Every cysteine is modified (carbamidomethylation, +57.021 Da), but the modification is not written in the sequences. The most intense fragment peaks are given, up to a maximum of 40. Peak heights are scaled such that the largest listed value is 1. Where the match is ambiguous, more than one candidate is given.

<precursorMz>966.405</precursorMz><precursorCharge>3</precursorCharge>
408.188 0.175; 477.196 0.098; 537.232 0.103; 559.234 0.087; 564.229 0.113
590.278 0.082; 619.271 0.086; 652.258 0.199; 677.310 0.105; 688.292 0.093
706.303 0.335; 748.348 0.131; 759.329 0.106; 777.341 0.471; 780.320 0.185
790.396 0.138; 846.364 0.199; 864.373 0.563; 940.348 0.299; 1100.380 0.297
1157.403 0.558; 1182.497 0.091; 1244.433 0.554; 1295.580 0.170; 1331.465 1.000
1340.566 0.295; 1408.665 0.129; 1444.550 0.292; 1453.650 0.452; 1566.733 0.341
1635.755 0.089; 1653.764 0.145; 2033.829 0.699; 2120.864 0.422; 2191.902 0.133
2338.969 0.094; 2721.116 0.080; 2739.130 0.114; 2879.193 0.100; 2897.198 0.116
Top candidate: ASPTSDFASPTYDLISSGCCQDETCK
Posterior probability: 99%
Competing matches: none close
Formula: C118H181N31O48S3; Matched intensity: 90%; Backbone bonds with an ion: 16 of 25; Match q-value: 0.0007; Protein: CUB and zona pellucida-like domain-containing protein 1 (Cuzd1, P70412); Position in protein: 444-469; Taxon: Mus musculus; Precursor neutral mass: 2896.193 Da
Fragment annotation: 1331.465 (y11) | 2033.829 (y17) | 864.373 (b9) | 1157.403 (y9) | 1244.433 (y10) | 777.341 (b8) | 1453.650 (b14) | 2120.864 (y18) | 1566.733 (b15) | 706.303 (b7) | 940.348 (y7) | 1100.380 (y8) | 1340.566 (b13) | 1444.550 (y12) | 846.364 (b9-H2O) | 652.258 (y5) | 780.320 (y6) | 408.188 (y3) | 1653.764 (b16) | 2191.902 (y19) | 2897.198 (precursor) | 2739.130 (y24) | 759.329 (b8-H2O) | 537.232 (y4) | 477.196 (int. PTYD) | 2338.969 (y20) | 688.292 (b7-H2O) | 1635.755 (b16-H2O) | 559.234 (b6) | 619.271 (int. PTSDFA) | 590.278 (int. PTYDL) | 2721.116 (y24-H2O)

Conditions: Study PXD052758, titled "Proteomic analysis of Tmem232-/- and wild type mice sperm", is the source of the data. Sample organism: Mus musculus. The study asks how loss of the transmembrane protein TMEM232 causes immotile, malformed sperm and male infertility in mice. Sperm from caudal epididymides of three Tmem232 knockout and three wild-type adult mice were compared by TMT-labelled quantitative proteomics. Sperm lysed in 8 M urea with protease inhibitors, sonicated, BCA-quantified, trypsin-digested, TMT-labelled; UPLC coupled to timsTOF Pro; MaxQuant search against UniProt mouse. Recorded for this sample: material: sperm from caudal epididymis; time: 8 weeks old; multiplexed genotypes: Tmem232 knockout and wild type. The digesting enzyme was trypsin. The measurements were made on timsTOF Pro. Multiply charged fragments may be listed at their singly charged m/z, since the data were charge-deconvoluted.